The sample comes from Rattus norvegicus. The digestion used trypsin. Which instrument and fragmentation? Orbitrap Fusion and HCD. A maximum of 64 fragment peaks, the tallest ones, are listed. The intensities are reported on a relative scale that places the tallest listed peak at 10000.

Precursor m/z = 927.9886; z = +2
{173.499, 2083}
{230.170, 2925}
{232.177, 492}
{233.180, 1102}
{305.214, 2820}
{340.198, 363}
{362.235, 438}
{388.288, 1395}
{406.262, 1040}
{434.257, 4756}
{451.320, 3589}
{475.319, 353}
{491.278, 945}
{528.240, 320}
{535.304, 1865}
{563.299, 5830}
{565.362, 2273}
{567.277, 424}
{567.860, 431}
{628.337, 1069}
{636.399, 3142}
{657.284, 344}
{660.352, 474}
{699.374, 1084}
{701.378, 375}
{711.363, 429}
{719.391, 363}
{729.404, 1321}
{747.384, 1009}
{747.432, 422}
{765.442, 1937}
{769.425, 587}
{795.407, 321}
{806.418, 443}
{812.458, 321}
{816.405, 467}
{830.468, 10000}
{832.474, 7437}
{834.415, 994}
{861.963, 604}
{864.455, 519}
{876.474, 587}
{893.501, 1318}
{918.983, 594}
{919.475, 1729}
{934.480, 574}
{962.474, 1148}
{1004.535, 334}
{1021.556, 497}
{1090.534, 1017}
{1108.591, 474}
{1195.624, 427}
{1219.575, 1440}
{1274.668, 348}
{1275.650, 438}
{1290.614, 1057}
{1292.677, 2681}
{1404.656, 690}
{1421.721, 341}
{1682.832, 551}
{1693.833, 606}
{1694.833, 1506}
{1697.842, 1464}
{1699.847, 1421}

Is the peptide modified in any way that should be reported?
Yes. Mods: a TMTpro tag on the N-terminus and a TMTpro tag on K11.

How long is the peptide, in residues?
The peptide is 11 residues long.

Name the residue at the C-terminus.
Lysine [K].

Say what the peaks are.
451.320: y1, 565.362: y2, 636.399: y3, 765.442: y4, 893.501: y5, 1021.556: y6, 1108.591: y7, 1195.624: y8, 1292.677: y9, 1421.721: y10, 711.363: y10(2+), 434.257: b1, 563.299: b2, 660.352: b3, 747.384: b4, 834.415: b5, 962.474: b6, 1090.534: b7, 1219.575: b8, 1290.614: b9, 1404.656: b10, 747.432: y4-18, 876.474: y5-17, 1004.535: y6-17, 1274.668: y9-18, 1275.650: y9-17, 816.405: b5-18, 406.262: a1, 535.304: a2, 719.391: a4, 806.418: a5, 934.480: a6, 918.983: precursor-18(2+), 919.475: precursor-17(2+), 528.240: PSSQQ internal, 657.284: PSSQQE internal, 305.214: intact tag

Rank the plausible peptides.
(tmtpro)-EEPSSQQEANK(tmtpro) (almost certain)

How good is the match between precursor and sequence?
The mass error is +0.6 ppm, as the calculated m/z is 927.9881.